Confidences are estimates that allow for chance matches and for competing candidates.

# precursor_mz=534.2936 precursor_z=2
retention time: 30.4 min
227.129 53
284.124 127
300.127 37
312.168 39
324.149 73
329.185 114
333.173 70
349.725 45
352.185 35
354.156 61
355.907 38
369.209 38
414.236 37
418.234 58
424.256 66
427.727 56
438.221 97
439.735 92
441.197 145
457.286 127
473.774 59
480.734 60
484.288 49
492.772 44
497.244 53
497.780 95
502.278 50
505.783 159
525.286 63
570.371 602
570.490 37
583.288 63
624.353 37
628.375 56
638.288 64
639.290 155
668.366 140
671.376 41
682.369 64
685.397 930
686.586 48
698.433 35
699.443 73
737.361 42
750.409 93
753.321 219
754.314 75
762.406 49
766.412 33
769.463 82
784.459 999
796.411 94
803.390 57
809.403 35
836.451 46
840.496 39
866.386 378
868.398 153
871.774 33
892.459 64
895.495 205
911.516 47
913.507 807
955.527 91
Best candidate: GPEVDLKGPR (confidence 0.99)
Modified residues: none; Elemental formula: C46H78N14O15; Calculated mass: 1066.5771 Da; Precursor mass error: -4.2 ppm; Bond coverage: 7 of 9; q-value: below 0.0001; Species: Homo sapiens; Measured neutral mass: 1066.573 Da; Stretches of unproven order: K7-G8, P9-R10
Marked peaks: 284.124: b3; 312.168: y3-NH3; 414.236: int(DLKG); 441.197: int(PEVD); 457.286: y4; 505.783: y9++; 525.286: precursor-H2O++; 570.371: y5; 668.366: y6-NH3; 685.397: y6; 784.459: y7; 796.411: b8; 895.495: y8-H2O; 913.507: y8

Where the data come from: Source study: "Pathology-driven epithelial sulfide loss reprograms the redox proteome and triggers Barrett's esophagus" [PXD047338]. Sample: Homo sapiens. The sample: material: esophageal biopsy. Cleavage enzyme: trypsin. Mass spectrometer used: timsTOF Pro 2.